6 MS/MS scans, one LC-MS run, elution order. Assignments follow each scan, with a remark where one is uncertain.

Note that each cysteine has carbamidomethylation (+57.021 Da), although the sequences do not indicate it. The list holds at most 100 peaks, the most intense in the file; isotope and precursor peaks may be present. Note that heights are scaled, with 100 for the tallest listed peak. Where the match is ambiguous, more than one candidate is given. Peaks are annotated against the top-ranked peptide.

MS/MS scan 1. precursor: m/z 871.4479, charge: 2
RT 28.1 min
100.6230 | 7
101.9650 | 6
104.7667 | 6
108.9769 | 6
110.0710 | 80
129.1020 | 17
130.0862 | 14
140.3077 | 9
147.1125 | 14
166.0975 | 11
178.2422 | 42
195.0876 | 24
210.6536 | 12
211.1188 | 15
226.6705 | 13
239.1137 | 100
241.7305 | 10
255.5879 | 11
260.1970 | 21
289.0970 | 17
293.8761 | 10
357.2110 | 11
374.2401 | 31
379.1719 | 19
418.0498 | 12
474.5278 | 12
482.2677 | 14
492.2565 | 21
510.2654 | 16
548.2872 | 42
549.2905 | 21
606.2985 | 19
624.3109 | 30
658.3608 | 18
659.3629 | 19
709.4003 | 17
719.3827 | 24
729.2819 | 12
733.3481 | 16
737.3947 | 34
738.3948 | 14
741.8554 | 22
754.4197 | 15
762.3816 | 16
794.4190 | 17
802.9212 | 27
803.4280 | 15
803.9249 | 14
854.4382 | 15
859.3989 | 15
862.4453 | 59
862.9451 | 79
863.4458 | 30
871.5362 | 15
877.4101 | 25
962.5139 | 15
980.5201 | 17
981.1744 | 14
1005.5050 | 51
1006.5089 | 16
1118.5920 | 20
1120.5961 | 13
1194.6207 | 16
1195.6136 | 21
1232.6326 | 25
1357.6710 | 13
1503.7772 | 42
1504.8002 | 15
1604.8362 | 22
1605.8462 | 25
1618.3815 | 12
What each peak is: no assignments
Possible identities: unassigned

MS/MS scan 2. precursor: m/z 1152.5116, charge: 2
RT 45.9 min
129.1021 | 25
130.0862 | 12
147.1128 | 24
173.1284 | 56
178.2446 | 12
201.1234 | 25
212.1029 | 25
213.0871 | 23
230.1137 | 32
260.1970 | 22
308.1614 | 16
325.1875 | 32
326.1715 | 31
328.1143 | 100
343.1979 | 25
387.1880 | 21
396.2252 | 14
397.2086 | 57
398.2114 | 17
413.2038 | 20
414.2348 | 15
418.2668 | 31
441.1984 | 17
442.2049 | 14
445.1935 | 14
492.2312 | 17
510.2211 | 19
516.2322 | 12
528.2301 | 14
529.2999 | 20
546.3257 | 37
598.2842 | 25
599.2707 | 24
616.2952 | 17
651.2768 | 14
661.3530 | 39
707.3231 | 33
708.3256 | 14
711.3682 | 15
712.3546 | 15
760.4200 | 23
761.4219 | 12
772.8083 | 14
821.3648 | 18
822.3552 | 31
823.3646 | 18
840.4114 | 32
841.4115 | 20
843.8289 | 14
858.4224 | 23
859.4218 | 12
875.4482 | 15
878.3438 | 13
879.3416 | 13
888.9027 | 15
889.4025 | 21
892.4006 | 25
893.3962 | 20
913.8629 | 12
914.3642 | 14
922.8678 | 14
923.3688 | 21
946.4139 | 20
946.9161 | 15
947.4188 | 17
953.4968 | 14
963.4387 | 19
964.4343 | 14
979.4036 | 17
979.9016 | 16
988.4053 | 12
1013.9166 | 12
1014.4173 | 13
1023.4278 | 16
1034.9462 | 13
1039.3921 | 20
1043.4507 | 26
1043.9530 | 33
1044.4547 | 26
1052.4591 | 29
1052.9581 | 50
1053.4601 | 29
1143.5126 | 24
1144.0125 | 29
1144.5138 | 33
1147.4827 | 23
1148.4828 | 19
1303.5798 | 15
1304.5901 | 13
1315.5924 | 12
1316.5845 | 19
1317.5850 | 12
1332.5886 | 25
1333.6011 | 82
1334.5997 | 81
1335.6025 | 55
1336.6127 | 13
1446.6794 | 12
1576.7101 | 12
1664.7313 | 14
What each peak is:
147.11	y1 +K
260.20	y2 +L
418.27	y4 +SA
546.33	y5 +Q
661.35	y6 +D
760.42	y7 +V
875.45	y8 +D
888.90	y16^2
946.41	y17^2 +D
1052.46	y19^2 +PD
201.12	b2 +SL
413.20	b4 +PD
528.23	b5 +D
1039.39	b10
129.10	y1-H2O
130.09	y1-NH3
529.30	y5-NH3
858.42	y8-NH3
1043.45	y19-H2O^2
510.22	b5-H2O
173.13	a2
1143.51	prec-H2O^2
326.17	int. LPD
328.11	int. PDD
441.20	int. LPDD
761.42	y7 13C
859.42	y8-NH3 13C
889.40	y16^2 13C
946.92	y17^2 13C
947.42	y17^2 13C2
1043.95	y19-H2O^2 13C
1044.45	y19-H2O^2 13C2
1052.96	y19^2 13C
1053.46	y19^2 13C2
1144.01	prec-H2O^2 13C
1144.51	prec-H2O^2 13C2
Possible identities:
1) SLPDDISSADYVQDVDQSALK with a calcium ion in place of two protons (+37.947 Da); the site is not settled: good

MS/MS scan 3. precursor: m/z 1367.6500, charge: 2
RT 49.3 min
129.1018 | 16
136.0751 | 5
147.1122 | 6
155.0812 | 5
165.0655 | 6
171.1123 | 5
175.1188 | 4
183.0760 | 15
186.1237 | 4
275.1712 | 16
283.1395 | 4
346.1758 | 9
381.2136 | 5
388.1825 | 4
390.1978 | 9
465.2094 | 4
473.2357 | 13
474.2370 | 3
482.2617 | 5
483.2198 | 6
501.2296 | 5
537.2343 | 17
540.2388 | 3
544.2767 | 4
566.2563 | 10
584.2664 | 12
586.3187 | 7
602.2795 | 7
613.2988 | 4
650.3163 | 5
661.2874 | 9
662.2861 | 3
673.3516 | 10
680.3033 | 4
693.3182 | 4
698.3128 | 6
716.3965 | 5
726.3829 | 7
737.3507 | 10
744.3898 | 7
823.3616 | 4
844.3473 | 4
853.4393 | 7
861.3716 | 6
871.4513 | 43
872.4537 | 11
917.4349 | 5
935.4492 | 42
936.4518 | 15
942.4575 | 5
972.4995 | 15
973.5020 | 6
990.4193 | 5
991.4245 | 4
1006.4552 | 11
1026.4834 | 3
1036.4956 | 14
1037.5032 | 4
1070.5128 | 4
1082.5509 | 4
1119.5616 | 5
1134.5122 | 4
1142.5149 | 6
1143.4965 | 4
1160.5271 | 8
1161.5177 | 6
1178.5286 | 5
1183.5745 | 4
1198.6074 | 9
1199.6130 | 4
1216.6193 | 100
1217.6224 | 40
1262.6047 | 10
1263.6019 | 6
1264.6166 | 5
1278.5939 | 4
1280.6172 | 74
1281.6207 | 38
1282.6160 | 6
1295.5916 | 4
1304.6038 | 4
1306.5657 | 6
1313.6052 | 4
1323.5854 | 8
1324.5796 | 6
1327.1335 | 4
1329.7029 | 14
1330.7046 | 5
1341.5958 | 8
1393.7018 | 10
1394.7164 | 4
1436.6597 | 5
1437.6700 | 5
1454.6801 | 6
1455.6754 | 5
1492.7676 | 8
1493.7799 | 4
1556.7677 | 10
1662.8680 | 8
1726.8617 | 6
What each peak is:
147.11	y1 +K
275.17	y3 +GA
390.20	y4 +D
537.23	y5 +M(+15.99)
650.32	y6 +I
737.35	y7 +S
935.45	y9 +PT
1036.50	y10 +T
1183.57	y11 +F
1280.62	y12 +P
1393.70	y13 +I
1556.77	y14 +Y
1726.86	y16 +GL
501.23	b5
602.28	b6 +T
1178.53	b11
1341.60	b12 +Y
1454.68	b13 +I
129.10	y1-H2O
586.32	y6-CH4SO
673.35	y7-CH4SO
871.45	y9-CH4SO
917.43	y9-H2O
972.50	y10-CH4SO
1119.56	y11-CH4SO
1216.62	y12-CH4SO
1262.60	y12-H2O
1329.70	y13-CH4SO
1492.77	y14-CH4SO
1662.87	y16-CH4SO
183.08	b2-H2O
483.22	b5-H2O
584.27	b6-H2O
698.31	b7-H2O
861.37	b8-H2O
990.42	b9-H2O
1160.53	b11-H2O
1323.59	b12-H2O
1436.66	b13-H2O
473.24	a5
1313.61	a12
171.11	int. GL
186.12	int. GK
346.18	int. PFT
388.18	int. SDGK
544.28	int. PFTPT
661.29	int. PTSIM(+15.99)D
136.08	imm Y
474.24	a5 13C
662.29	int. PTSIM(+15.99)D 13C
872.45	y9-CH4SO 13C
936.45	y9 13C
973.50	y10-CH4SO 13C
991.42	b9-H2O 13C
1037.50	y10 13C
1217.62	y12-CH4SO 13C
1263.60	y12-H2O 13C
1281.62	y12 13C
1282.62	y12 13C2
1324.58	b12-H2O 13C
1330.70	y13-CH4SO 13C
1394.72	y13 13C
1437.67	b13-H2O 13C
1455.68	b13 13C
1493.78	y14-CH4SO 13C
Possible identities:
1) (+42.01)-ASDGKTNYEGLYIPFTPTSIM(+15.99)DGAK: fair
2) ASDGK(+42.01)TNYEGLYIPFTPTSIM(+15.99)DGAK: speculative
The doubt is over which residue is modified.

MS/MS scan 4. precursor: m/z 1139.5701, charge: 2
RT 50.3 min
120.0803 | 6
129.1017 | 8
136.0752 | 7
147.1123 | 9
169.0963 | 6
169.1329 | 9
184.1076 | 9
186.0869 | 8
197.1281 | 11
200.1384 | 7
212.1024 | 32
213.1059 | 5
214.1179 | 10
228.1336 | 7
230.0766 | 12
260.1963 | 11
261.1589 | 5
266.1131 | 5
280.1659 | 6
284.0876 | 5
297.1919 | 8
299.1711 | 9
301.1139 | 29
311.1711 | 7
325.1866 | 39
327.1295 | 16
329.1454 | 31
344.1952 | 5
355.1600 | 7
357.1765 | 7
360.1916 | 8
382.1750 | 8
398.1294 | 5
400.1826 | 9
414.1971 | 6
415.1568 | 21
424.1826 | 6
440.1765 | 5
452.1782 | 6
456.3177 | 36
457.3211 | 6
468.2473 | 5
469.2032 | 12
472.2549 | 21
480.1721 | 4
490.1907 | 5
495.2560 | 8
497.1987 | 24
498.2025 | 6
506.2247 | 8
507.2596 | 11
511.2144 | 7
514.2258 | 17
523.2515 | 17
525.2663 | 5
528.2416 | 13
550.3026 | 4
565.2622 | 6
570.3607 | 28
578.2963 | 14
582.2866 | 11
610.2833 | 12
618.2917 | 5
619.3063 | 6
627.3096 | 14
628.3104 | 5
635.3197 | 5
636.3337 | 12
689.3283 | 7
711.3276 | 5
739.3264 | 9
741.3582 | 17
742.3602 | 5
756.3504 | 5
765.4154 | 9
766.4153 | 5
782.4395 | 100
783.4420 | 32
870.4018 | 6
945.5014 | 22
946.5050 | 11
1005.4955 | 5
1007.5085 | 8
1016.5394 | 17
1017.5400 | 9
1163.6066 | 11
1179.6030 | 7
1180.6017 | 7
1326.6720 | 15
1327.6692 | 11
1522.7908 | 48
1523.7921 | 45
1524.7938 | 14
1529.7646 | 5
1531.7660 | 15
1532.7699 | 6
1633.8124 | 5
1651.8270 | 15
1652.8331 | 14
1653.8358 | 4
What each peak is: no assignments
Possible identities: not identified

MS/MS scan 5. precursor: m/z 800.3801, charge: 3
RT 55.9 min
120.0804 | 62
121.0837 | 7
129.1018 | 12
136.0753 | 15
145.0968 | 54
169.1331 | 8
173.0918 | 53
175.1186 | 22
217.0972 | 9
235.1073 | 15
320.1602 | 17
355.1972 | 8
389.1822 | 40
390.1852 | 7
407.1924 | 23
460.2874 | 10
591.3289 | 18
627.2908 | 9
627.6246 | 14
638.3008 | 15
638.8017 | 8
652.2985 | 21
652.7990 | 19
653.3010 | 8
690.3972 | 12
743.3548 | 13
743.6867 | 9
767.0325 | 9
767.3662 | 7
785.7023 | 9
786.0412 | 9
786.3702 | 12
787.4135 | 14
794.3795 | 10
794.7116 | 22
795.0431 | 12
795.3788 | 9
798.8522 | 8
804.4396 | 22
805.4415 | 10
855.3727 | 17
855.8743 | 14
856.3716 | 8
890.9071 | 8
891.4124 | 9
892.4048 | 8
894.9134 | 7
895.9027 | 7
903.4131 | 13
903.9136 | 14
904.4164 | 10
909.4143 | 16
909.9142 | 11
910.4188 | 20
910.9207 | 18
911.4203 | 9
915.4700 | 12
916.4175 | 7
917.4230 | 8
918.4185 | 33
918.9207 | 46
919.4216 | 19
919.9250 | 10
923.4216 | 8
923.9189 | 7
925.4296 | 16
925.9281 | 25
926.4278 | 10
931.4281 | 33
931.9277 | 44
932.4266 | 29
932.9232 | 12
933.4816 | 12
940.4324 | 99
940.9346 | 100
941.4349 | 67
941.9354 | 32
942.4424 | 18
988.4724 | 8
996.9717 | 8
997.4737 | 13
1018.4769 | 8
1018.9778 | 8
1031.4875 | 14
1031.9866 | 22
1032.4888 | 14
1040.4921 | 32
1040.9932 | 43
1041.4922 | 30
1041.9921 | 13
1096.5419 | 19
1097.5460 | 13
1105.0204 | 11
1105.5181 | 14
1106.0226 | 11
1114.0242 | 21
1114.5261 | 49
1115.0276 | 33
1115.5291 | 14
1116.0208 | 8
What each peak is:
175.12	y1 +R
460.29	y4 +LTA
591.33	y5 +M
690.40	y6 +V
804.44	y7 +N
933.48	y8 +E
1096.54	y9 +Y
940.43	y16^2
996.97	y17^2 +I
1040.49	y18^2 +S
1114.02	y19^2 +F
173.09	b2 +TA
320.16	b3 +F
407.19	b4 +S
787.41	y7-NH3
915.47	y8-H2O
931.43	y16-H2O^2
1031.49	y18-H2O^2
1105.02	y19-H2O^2
389.18	b4-H2O
145.10	a2
794.38	prec-H2O^3
794.71	prec-NH3^3
217.10	int. FS-H2O
235.11	int. FS
120.08	imm F
136.08	imm Y
121.08	imm F 13C
390.19	b4-H2O 13C
795.04	prec-NH3^3 13C
795.38	prec-NH3^3 13C2
805.44	y7 13C
931.93	y16-H2O^2 13C
932.43	y16-H2O^2 13C2
932.92	y16-H2O^2 13C3
940.93	y16^2 13C
941.43	y16^2 13C2
941.94	y16^2 13C3
997.47	y17^2 13C
1031.99	y18-H2O^2 13C
1032.49	y18-H2O^2 13C2
1040.99	y18^2 13C
1041.49	y18^2 13C2
1041.99	y18^2 13C3
1097.55	y9 13C
1105.52	y19-H2O^2 13C
1106.02	y19-H2O^2 13C2
1114.53	y19^2 13C
1115.03	y19^2 13C2
1115.53	y19^2 13C3
Possible identities:
1) TAFSIPVGISYEYENVMLTAR, carrying a calcium ion in place of two protons (+37.947 Da) at an undetermined site: good
From protein: PorT family protein (CUB97_08035, A0A2D3M5N9)
Position in protein: 178-198
Protein's organism: Prevotella intermedia

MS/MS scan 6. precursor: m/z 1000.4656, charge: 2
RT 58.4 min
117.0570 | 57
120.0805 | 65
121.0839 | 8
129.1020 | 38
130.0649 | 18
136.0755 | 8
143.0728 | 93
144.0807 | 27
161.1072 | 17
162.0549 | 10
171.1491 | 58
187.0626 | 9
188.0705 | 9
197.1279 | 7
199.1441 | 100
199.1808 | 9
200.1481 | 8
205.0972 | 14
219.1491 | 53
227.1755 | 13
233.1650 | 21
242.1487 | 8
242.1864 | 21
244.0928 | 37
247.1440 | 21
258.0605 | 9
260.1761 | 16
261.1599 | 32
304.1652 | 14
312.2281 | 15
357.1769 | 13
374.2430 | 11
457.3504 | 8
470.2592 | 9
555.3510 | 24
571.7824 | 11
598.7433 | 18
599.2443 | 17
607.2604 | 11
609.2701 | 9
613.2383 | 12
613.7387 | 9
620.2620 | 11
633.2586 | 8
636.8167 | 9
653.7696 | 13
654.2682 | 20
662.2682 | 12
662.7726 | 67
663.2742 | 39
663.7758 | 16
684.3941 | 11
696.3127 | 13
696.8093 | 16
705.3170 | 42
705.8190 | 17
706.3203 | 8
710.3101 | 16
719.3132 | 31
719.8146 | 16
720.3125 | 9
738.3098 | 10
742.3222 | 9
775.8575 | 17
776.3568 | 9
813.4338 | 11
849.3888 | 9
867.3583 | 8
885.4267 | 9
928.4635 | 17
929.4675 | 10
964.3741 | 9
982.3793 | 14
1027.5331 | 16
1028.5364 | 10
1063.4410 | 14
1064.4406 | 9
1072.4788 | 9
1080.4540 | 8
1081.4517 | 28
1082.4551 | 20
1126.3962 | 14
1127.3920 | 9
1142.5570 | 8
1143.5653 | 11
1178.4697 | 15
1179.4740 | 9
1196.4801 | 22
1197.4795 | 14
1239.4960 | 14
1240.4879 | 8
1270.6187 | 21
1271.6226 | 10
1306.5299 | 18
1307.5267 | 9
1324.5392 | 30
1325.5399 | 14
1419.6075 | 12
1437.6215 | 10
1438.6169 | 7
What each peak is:
205.10	y1 +W
304.17	y2 +V
1072.48	y8
199.14	b2 +VV
312.23	b3 +I
555.35	b5 +KD
684.39	b6 +E
813.43	b7 +E
928.46	b8 +D
1027.53	b9 +V
662.27	b11^2 +D(+52.91)Q
171.15	a2
374.24	int. ILF
120.08	imm F
121.08	imm F 13C
200.15	b2 13C
929.47	b8 13C
1028.54	b9 13C
Possible identities:
1) VVIKDEEDVDQILFVW and an iron(III) ion in place of three protons (+52.911 Da), position not fixed by the fragments: good

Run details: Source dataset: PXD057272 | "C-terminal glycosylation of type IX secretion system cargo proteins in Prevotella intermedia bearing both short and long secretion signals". Organism of origin: Prevotella intermedia ATCC 25611 = DSM 20706. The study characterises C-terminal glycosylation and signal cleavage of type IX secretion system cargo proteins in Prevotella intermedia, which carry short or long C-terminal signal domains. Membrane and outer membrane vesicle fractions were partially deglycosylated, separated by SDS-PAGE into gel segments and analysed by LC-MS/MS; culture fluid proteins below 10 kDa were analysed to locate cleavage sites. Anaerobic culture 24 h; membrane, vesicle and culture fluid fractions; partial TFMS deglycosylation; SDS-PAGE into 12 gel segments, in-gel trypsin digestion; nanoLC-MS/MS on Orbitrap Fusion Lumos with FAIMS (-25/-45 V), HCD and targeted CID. Recorded for this sample: strain: ATCC 25611; medium: brain-heart infusion and tryptic soy broth with hemin, vitamin K and cysteine; time: 24 h growth. The peptides come from proteins digested with trypsin. What were the spectra measured on? Orbitrap Fusion Lumos.